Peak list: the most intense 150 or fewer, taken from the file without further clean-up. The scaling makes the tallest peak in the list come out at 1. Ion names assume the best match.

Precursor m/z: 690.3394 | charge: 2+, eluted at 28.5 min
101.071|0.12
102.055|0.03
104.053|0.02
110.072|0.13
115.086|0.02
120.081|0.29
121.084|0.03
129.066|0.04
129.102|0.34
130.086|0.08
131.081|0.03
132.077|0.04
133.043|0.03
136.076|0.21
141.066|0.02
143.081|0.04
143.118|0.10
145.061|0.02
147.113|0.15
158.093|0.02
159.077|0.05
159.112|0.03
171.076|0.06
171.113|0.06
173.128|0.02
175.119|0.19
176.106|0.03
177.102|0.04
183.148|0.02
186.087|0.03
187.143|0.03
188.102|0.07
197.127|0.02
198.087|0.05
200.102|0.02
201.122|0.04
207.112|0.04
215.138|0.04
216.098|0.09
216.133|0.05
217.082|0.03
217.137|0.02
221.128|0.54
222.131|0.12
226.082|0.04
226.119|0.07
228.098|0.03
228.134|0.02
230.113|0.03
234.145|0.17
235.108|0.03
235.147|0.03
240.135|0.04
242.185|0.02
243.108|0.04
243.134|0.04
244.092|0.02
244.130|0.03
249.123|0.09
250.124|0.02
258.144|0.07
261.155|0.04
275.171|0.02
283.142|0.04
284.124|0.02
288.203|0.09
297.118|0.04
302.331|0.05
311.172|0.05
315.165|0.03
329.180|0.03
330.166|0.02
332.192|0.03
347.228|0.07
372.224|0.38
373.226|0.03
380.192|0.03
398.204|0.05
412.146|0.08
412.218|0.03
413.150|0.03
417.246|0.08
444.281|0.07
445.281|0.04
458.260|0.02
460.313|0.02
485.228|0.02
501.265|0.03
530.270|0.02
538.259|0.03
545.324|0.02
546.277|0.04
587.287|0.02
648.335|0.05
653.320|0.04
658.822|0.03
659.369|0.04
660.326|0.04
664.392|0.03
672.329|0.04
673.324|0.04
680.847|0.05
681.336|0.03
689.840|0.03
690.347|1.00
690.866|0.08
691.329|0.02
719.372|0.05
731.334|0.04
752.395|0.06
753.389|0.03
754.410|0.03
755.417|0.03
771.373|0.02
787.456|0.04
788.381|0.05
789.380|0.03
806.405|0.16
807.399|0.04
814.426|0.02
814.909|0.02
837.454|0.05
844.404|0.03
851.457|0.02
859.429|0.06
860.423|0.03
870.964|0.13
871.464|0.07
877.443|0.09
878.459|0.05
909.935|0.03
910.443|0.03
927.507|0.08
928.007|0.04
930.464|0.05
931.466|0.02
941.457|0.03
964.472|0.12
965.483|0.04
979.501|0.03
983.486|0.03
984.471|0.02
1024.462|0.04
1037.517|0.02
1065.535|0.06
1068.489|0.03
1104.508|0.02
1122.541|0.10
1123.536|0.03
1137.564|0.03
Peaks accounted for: y1 +K (147.113); y3 +GA (275.171); y4 +P (372.224); y5 +E (501.265); y6 +F (648.335); y7 +A (719.372); y8 +S (806.405); y9 +A (877.443); y10 +S (964.472); y12 +GT (1122.541); b2 +SG (145.061); b3 +L (258.144); b4 +G (315.165); y1-18 (129.102); y1-17 (130.086); y2-17 (201.122); y9-18 (859.429); b3-18 (240.135); b5-18 (398.204); p-18(2+) (681.336); p(2+) (690.347); internal PGA (226.119); internal GLG (228.134); internal ASA (230.113); internal EPG (284.124); internal GLGT (329.180); immonium E (102.055); immonium F (120.081); immonium F 13C (121.084); y4 13C (373.226); y10 13C (965.483); y12 13C (1123.536)
Proposed peptide: SGLGTSASAFEPGAK - strong
Modified residues: none
Theoretical neutral mass: 1378.6729 Da
Error: -6.2 ppm
Bond coverage: 12 of 14
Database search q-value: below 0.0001
Residues whose order the peaks leave open: S1-G2, G13-A14
Likely interfering peptide: TDLVTHNDQLAAQNEELR, 3+, precursor 689.67. Ions: y1 (175.119); b2 (217.082); y2 (288.203); b3 (330.166); y3 (417.246); y5 (660.326); y8 (930.464); b9 (1024.462)

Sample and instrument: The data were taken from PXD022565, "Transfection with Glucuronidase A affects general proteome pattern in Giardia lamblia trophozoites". Taxonomy: Giardia duodenalis assemblage B. The sample: strain: WBC6; material: trophozoites; genotype: wild type (untransfected); medium: modified TYI-S-33. Protease: trypsin. Setup: Q Exactive HF, HCD.